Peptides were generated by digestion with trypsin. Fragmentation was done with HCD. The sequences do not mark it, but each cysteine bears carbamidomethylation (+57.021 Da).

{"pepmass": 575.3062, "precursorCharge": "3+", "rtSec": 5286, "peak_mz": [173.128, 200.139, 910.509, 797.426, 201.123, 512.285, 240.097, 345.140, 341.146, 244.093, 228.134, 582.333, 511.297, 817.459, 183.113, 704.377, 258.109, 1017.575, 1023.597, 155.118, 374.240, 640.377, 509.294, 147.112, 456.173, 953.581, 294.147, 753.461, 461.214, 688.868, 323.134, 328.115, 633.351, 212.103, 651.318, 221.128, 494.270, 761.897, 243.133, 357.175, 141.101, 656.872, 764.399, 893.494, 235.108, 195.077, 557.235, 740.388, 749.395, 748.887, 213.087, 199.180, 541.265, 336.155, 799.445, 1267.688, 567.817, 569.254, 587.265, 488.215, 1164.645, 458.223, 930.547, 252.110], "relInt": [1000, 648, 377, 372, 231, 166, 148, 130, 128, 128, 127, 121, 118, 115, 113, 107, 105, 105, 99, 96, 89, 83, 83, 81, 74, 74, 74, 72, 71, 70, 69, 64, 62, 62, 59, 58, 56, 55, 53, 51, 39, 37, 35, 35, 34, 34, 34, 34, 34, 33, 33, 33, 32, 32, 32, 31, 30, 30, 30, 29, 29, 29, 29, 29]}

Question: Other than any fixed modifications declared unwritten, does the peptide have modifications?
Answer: Nope.

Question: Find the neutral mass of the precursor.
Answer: Applying (m/z − 1.00728) × 3 yields 1722.897 Da.

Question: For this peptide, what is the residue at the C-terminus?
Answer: That is lysine (K).

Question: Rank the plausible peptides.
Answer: NIETDQILSQAHNLK
Estimated confidence: 0.99
Lower-ranked matches: none found

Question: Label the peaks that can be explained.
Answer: {"y1": 147.112, "a2": 200.139, "b2": 228.134, "int(TDQ)": 345.140, "b3": 357.175, "y3": 374.240, "b4": 458.223, "y4-NH3": 494.270, "y4": 511.297, "y10-NH3++": 567.817, "y5": 582.333, "y13++": 748.887, "y13++ isotope": 749.395, "y7": 797.426, "y8": 910.509, "y9": 1023.597}

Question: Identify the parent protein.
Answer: Putative membrane protein (Bd2150, Q6ML68, Bdellovibrio bacteriovorus), residues 95 to 109.